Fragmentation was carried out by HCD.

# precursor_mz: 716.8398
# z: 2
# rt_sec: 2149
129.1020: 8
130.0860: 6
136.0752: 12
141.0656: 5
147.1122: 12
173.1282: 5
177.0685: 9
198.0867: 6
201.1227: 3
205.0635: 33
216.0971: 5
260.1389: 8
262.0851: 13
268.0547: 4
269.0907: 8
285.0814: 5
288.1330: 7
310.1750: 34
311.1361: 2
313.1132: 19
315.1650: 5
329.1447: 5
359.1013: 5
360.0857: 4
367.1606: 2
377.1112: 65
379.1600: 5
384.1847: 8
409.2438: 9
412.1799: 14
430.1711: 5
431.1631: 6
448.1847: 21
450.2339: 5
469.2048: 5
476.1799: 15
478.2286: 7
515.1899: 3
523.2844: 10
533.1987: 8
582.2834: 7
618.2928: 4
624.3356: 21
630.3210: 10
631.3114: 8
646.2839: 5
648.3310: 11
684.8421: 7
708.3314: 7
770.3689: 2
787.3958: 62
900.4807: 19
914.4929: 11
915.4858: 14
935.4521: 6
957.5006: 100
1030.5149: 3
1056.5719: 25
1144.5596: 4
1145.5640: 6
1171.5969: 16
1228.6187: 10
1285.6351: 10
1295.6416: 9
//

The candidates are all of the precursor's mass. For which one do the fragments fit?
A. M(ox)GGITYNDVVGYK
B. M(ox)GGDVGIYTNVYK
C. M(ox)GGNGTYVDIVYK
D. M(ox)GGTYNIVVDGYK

Best fit: B

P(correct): 99%
Ions assigned: y1-H2O (129.1020) | y1-NH3 (130.0860) | imm Y (136.0752) | b2-CH4SO (141.0656) | y1 (147.1122) | a2 (177.0685) | b3-CH4SO (198.0867) | b2 (205.0635) | int. TN (216.0971) | b3 (262.0851) | y2 (310.1750) | b4-CH4SO (313.1132) | int. TNV (315.1650) | int. GGDV (329.1447) | b4-H2O (359.1013) | b4 (377.1112) | int. YTN (379.1600) | y3 (409.2438) | b5-CH4SO (412.1799) | a5 (448.1847) | b6-CH4SO (469.2048) | b5 (476.1799) | int. YTNV (478.2286) | b6-H2O (515.1899) | y4 (523.2844) | b6 (533.1987) | b7-CH4SO (582.2834) | a7 (618.2928) | y5 (624.3356) | b7 (646.2839) | p-CH4SO++ (684.8421) | p-NH3++ (708.3314) | y6-NH3 (770.3689) | y6 (787.3958) | y7 (900.4807) | y8 (957.5006) | y9 (1056.5719) | y10 (1171.5969) | y11 (1228.6187) | y12 (1285.6351)